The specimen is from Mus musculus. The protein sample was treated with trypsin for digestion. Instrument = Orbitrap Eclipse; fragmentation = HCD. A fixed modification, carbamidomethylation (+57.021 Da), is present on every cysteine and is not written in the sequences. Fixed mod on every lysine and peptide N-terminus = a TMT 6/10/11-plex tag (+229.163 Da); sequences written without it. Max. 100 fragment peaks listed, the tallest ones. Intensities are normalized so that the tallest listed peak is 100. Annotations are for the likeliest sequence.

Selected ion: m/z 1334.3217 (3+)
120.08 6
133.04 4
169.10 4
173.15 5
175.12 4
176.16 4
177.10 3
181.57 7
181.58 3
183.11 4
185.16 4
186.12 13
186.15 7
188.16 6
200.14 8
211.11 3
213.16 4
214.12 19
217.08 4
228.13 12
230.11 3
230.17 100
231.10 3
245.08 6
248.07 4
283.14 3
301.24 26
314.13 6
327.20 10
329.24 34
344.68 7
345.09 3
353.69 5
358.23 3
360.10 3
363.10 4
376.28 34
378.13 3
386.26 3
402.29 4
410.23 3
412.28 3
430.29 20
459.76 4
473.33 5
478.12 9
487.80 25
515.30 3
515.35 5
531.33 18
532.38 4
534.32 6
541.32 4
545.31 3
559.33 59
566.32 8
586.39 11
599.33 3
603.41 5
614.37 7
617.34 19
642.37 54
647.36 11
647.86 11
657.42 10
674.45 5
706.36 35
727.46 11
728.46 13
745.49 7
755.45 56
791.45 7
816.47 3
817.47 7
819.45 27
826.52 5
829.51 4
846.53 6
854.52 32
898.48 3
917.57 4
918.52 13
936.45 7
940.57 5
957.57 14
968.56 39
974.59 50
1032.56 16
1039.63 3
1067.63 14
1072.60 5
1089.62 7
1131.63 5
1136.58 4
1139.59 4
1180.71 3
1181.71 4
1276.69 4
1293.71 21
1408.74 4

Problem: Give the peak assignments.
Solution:
immonium F: 120.08
immonium C(cam): 133.04
internal-LV-CO: 185.16
internal-VN-CO: 186.12
internal-LN-CO: 200.14
internal-LV: 213.16
internal-VN: 214.12
internal-SE: 217.08
internal-LN: 228.13
internal-GAT: 230.11
whole tag: 230.17
internal-TE: 231.10
internal-DE: 245.08
internal-CS: 248.07
a1: 301.24
internal-LVN: 327.20
b1: 329.24
internal-CSD-H2O: 345.09
internal-DDE: 360.10
internal-CSD: 363.10
y1: 376.28
internal-TEM(+15.99): 378.13
a2: 402.29
b2-H2O: 412.28
b2: 430.29
internal-CSDD: 478.12
y8^2+: 487.80
y2-NH3: 515.35
a3: 531.33
y2: 532.38
b3-H2O: 541.32
y9^2+: 545.31
b3: 559.33
y3-NH3: 586.39
y3: 603.41
b4-CH4SO: 642.37
y11^2+: 647.36
y11^2+ 13C: 647.86
y4-NH3: 657.42
y4: 674.45
b4: 706.36
y5-NH3: 728.46
y5: 745.49
b5-CH4SO: 755.45
a5: 791.45
b5: 819.45
y6-NH3: 829.51
y6: 846.53
b6-CH4SO: 854.52
y7: 917.57
b6: 918.52
y8-NH3: 957.57
b7-CH4SO: 968.56
y8: 974.59
b7: 1032.56
b8-CH4SO: 1067.63
y9-NH3: 1072.60
y9: 1089.62
b8: 1131.63
b9-CH4SO: 1180.71
b9-CH4SO 13C: 1181.71
y11-NH3: 1276.69
y11: 1293.71
y12: 1408.74

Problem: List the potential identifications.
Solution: VTEM(+15.99)LVNVLNICSDDELGSEEDGFDGATAAARK 99%

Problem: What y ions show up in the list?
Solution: y1, y2, y3, y4, y5, y6, y7, y8, y9, y11 and y12.

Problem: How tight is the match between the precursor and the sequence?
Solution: Compared with the calculated m/z (1334.3222), the error amounts to -0.4 ppm.

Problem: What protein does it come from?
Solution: Protein phosphatase 3 catalytic subunit alpha (Ppp3ca, P63328), residues 361 to 393.